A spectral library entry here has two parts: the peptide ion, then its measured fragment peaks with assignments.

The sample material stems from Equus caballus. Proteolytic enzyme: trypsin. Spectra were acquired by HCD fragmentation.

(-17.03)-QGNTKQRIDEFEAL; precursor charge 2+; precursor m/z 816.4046
```text
    (155.0823 148)
    (157.1329 155)
    (159.0917 179)
    (168.0653 158)
    (171.0768 180)
    (173.0920 126) = int(EA-CO)
    (201.0867 178) = int(EA)
    (203.1390 464) = y2
    (204.0875 212)
    (232.8833 140)
    (239.0945 228)
    (245.0763 183) = int(DE)
    (249.0190 128)
    (249.1233 186) = int(EF-CO)
    (254.1152 115)
    (277.1185 292) = int(EF)
    (283.1037 292) = b3
    (298.1413 115)
    (299.0617 508)
    (355.0695 225)
    (366.1409 494) = b4-H2O
    (383.1718 131)
    (384.1512 549) = b4
    (398.7025 172) = b7++
    (512.7614 999) = b9++
    (513.2730 599)
    (541.1317 133)
    (577.2833 547) = b10++
    (627.8179 152)
    (628.3050 143)
    (636.8197 919)
    (642.3093 210) = b11-NH3++
    (650.8177 208) = b11++
    (651.3149 220) = b11++ 13C
    (701.3400 204)
    (715.3383 693) = b12++
    (750.8546 475) = b13++
    (796.4081 282) = b7
    (881.5040 151)
    (918.4279 209)
    (1024.5166 707) = b9
    (1105.5542 166)
    (1120.5675 195) = y9
    (1153.5566 671) = b10
    (1300.6055 221)
    (1301.6333 229)
    (1429.6731 428) = b12
    (1656.5485 144)
```
Assignment confidence: secure